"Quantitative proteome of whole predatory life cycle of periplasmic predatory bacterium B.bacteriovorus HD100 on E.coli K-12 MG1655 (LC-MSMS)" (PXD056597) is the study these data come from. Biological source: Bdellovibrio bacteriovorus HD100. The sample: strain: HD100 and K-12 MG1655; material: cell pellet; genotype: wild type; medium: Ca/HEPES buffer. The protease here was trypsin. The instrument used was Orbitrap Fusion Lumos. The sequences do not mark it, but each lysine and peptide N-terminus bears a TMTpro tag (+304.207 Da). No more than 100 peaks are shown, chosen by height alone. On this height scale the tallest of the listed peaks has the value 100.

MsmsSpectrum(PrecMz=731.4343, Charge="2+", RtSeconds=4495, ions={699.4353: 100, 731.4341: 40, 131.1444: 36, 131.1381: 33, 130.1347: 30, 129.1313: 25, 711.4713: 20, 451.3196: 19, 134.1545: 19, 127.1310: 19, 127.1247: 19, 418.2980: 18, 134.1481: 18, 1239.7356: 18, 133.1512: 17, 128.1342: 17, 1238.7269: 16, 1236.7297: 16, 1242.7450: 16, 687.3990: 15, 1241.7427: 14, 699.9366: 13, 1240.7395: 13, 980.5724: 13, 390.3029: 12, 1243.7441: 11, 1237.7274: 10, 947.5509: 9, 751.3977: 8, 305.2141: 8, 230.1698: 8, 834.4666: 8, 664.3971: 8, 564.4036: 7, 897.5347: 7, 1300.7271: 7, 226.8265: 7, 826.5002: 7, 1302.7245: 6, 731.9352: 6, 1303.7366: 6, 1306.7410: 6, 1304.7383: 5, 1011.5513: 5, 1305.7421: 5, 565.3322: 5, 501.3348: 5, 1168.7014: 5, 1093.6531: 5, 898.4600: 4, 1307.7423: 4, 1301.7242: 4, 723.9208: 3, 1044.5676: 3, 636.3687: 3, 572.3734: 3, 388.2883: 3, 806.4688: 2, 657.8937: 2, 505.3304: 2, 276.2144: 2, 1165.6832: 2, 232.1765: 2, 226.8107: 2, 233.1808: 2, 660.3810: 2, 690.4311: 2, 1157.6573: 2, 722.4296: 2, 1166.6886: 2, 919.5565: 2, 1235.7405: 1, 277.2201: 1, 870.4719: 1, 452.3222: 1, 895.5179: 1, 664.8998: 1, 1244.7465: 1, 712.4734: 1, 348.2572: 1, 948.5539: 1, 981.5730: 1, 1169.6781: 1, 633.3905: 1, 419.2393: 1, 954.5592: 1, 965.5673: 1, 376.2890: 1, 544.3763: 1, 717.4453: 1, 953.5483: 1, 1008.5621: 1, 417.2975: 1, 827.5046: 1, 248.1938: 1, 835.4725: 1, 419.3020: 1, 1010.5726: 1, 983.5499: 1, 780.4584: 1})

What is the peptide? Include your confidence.
LM(+15.99)ADFLK (near certain)

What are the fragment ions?
m/z 699.4353: prec-CH4SO++
m/z 731.4341: prec++
m/z 131.1444: reporter ion
m/z 131.1381: reporter ion
m/z 130.1347: reporter ion
m/z 129.1313: reporter ion
m/z 711.4713: y3
m/z 451.3196: y1
m/z 134.1545: reporter ion
m/z 127.1310: reporter ion
m/z 127.1247: reporter ion
m/z 418.2980: b1
m/z 134.1481: reporter ion
m/z 133.1512: reporter ion
m/z 128.1342: reporter ion
m/z 687.3990: b4-CH4SO
m/z 699.9366: prec-CH4SO++ isotope
m/z 980.5724: y6-CH4SO
m/z 390.3029: a1
m/z 947.5509: b6-CH4SO
m/z 751.3977: b4
m/z 305.2141: whole tag
m/z 834.4666: b5-CH4SO
m/z 564.4036: y2
m/z 897.5347: y5
m/z 826.5002: y4
m/z 731.9352: prec++ isotope
m/z 1011.5513: b6
m/z 565.3322: b2
m/z 501.3348: b2-CH4SO
m/z 898.4600: b5
m/z 1044.5676: y6
m/z 636.3687: b3
m/z 572.3734: b3-CH4SO
m/z 722.4296: prec-H2O++
m/z 870.4719: a5
m/z 452.3222: y1 isotope
m/z 712.4734: y3 isotope
m/z 948.5539: b6-CH4SO isotope
m/z 981.5730: y6-CH4SO isotope
m/z 827.5046: y4 isotope
m/z 835.4725: b5-CH4SO isotope
m/z 419.3020: b1 isotope
m/z 983.5499: a6

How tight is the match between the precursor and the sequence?
A theoretical m/z of 731.4352 puts the error at -1.2 ppm.

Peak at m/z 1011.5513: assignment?
The m/z 1011.5513 peak is b6, meaning the first 6 residues (LMADFL), charge 1+.

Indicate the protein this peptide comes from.
Porin (Bd0459, Q6MQK7), residues 341 to 347.